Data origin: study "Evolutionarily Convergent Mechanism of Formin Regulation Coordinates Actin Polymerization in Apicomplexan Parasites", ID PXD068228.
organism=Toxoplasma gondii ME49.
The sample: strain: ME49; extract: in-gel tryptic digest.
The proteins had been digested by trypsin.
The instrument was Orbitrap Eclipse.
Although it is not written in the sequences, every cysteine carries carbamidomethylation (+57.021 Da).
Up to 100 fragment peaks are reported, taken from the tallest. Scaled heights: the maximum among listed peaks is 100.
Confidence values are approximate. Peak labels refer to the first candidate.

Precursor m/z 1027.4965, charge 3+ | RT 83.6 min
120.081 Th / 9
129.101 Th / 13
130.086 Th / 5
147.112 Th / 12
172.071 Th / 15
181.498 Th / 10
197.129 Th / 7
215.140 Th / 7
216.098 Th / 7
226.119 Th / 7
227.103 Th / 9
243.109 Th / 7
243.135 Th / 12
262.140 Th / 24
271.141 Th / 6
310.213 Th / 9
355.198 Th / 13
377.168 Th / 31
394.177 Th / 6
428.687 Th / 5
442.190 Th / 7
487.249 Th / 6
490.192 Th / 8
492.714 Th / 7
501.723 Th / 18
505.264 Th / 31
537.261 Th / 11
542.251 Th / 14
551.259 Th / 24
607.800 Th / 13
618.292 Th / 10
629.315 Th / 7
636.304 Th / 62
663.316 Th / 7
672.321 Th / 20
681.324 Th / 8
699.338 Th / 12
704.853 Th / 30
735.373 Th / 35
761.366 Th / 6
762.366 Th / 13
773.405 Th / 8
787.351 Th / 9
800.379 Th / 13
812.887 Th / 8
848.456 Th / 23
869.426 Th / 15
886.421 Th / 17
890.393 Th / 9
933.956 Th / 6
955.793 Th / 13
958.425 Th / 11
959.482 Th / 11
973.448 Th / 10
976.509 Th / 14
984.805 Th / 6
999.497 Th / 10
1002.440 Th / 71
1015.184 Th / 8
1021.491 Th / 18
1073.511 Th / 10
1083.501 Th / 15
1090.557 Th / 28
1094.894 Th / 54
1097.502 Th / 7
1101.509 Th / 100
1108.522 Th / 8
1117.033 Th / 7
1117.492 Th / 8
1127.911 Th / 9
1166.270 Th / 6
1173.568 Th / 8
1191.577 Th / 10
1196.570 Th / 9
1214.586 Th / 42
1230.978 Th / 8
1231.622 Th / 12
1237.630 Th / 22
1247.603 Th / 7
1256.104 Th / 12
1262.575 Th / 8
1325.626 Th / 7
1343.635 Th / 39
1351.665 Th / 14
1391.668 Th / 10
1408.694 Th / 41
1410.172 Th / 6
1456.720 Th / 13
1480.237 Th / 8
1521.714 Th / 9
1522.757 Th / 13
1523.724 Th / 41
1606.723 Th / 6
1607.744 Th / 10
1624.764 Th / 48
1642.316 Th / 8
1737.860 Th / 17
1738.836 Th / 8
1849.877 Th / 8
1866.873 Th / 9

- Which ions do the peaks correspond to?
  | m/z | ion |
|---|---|
| 147.11 | y1 |
| 262.14 | y2 |
| 377.17 | y3 |
| 505.26 | y4 |
| 636.30 | y5 |
| 735.37 | y6 |
| 848.46 | y7 |
| 976.51 | y8 |
| 1090.56 | y9 |
| 1237.63 | y10 |
| 1351.67 | y11 |
| 1408.69 | y12 |
| 704.85 | y12++ |
| 1523.72 | y13 |
| 762.37 | y13++ |
| 1624.76 | y14 |
| 812.89 | y14++ |
| 1737.86 | y15 |
| 869.43 | y15++ |
| 1866.87 | y16 |
| 933.96 | y16++ |
| 1191.58 | y21++ |
| 1256.10 | y22++ |
| 984.81 | y26+++ |
| 216.10 | b3 |
| 442.19 | b5 |
| 699.34 | b7 |
| 800.38 | b8 |
| 1002.44 | b10 |
| 501.72 | b10++ |
| 1101.51 | b11 |
| 551.26 | b11++ |
| 1214.59 | b12 |
| 607.80 | b12++ |
| 1343.64 | b13 |
| 672.32 | b13++ |
| 1456.72 | b14 |
| 1117.03 | b21++ |
| 1173.57 | b22++ |
| 1410.17 | b26++ |
| 129.10 | y1-H2O |
| 130.09 | y1-NH3 |
| 487.25 | y4-H2O |
| 618.29 | y5-H2O |
| 959.48 | y8-NH3 |
| 1391.67 | y12-NH3 |
| 1607.74 | y14-NH3 |
| 1849.88 | y16-NH3 |
| 1247.60 | y22-NH3++ |
| 681.32 | b7-H2O |
| 492.71 | b10-H2O++ |
| 1083.50 | b11-H2O |
| 542.25 | b11-H2O++ |
| 1196.57 | b12-H2O |
| 1325.63 | b13-H2O |
| 663.32 | b13-H2O++ |
| 1073.51 | a11 |
| 1021.49 | parent-H2O+++ |
| 172.07 | internal GN |
| 197.13 | internal LT-H2O |
| 215.14 | internal LT |
| 227.10 | internal PE |
| 243.11 | internal NQ |
| 243.14 | internal IE |
| 355.20 | internal PEK |
| 120.08 | F immonium |

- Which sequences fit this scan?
  AGSPEKETSDVIELTDGNFNQLVMKDDK - 99%